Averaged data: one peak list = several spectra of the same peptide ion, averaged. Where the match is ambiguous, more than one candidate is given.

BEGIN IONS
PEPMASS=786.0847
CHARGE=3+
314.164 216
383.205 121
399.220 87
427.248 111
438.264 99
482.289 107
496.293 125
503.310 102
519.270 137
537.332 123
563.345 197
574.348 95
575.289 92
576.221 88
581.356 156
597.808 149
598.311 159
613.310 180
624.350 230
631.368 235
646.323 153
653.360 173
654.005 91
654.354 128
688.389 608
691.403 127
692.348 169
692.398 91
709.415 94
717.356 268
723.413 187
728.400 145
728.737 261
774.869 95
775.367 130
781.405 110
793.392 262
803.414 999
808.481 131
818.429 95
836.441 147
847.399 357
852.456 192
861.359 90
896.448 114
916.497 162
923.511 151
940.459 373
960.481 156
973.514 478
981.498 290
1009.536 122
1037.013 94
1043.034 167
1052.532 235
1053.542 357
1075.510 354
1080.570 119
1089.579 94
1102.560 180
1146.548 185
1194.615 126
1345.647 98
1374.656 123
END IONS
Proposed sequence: ASIPLVQVDPSFEGLDGGAGSLVK
Match confidence: 99%
Formula: C105H170N26O35 | Backbone bonds with an ion: 14 of 23 | Order not shown by the fragments: A1-I3, P4-L5, P10-F12, G20-K24
Fragment assignments:
ion	m/z
y5	503.310
y6	574.348
y7	631.368
y8	688.389
y9	803.414
y10	916.497
y11	973.514
y12	1102.560
y15^2	717.356
y16^2	774.869
y21^2	1043.034
b5	482.289
b6	581.356
b7	709.415
b8	808.481
b9	923.511
b6-H2O	563.345
b7-H2O	691.403
b11-H2O	1089.579
PLVQ internal	438.264
PLVQV internal	537.332
b7-H2O iso1	692.398
y16^2 iso1	775.367

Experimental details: Derived from Zea mays. Note that fragmentation was by CID.